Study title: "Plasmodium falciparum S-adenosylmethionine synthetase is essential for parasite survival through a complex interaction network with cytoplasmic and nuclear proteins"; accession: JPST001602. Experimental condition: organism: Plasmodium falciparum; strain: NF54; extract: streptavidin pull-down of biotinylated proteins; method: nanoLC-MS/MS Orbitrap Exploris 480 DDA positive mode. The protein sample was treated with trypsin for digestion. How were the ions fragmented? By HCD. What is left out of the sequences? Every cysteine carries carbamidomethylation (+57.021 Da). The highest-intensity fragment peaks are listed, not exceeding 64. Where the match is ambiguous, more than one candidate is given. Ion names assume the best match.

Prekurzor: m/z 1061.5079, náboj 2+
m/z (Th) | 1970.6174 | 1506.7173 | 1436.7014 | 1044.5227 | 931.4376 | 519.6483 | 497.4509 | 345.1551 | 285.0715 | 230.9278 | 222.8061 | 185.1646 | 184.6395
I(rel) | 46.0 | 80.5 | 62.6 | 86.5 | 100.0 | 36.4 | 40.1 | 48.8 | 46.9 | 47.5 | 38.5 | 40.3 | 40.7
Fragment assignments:
ion	m/z
y7	931.4376
y8	1044.5227
y12	1506.7173
a2	185.1646
Best candidate: IVENCADYIIFEFMTTR (tentative, 60%)